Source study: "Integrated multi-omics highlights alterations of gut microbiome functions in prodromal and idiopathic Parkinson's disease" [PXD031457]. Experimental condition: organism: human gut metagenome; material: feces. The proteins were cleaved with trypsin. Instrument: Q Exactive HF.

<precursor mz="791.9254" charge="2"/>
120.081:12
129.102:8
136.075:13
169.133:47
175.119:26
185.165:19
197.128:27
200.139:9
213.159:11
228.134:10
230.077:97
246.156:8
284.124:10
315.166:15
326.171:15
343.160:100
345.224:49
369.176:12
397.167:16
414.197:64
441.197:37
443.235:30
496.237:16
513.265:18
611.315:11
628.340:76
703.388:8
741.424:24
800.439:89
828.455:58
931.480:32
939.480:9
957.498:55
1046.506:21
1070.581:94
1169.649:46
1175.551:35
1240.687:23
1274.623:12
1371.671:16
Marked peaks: 175.119 (y1 +R) | 246.156 (y2 +A) | 345.224 (y3 +V) | 628.340 (y6 +PAD) | 741.424 (y7 +L) | 828.455 (y8 +S) | 957.498 (y9 +E) | 1070.581 (y10 +L) | 1169.649 (y11 +V) | 1240.687 (y12 +A) | 230.077 (b2 +DN) | 343.160 (b3 +L) | 414.197 (b4 +A) | 513.265 (b5 +V) | 611.315 (y6-NH3) | 939.480 (y9-H2O) | 397.167 (b4-NH3) | 496.237 (b5-NH3) | 315.166 (a3) | 185.165 (internal VL-CO) | 200.139 (internal NL-CO) | 213.159 (internal VL) | 228.134 (internal NL) | 284.124 (internal PAD)
Sequence: DNLAVLESLPADVAR, confident
Mods: none | Calculated monoisotopic mass: 1581.8362 Da | Precursor error: +0.0 ppm | Measured neutral mass: 1581.836 Da | Residues the ladder does not order: D1-N2, P10-D12